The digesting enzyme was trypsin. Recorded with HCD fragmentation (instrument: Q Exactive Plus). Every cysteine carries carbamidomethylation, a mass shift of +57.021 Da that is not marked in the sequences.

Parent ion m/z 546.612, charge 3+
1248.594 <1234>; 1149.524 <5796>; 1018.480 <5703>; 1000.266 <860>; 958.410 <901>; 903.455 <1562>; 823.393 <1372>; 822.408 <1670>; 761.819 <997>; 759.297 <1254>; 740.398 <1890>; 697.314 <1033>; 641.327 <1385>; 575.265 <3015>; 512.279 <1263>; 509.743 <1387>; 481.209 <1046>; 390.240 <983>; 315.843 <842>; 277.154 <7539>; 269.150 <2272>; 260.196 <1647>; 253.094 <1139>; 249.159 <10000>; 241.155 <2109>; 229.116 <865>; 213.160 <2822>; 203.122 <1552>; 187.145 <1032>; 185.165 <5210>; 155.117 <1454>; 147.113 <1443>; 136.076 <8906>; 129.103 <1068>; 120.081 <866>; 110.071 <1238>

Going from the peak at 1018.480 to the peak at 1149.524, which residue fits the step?
The gap comes to 131.044. The residue that fits is methionine (M), residue mass 131.040.

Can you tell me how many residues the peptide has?
13 amino acid residues.

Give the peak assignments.
147.113 is y1 +K; 260.196 is y2 +L; 512.279 is y4 +HD; 641.327 is y5 +E; 740.398 is y6 +V; 903.455 is y7 +Y; 1018.480 is y8 +N(+0.98); 509.743 is y8++; 1149.524 is y9 +M; 575.265 is y9++; 1248.594 is y10 +V; 277.154 is b2 +IY; 390.240 is b3 +I; 129.103 is y1-H2O; 249.159 is a2; 185.165 is internal-IV-CO; 213.160 is internal-IV; 229.116 is internal-VE; 253.094 is internal-HD; 110.071 is H immonium; 136.076 is Y immonium

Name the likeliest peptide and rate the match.
IYIVMN(+0.98)YVEHDLK
Certainty: 0.99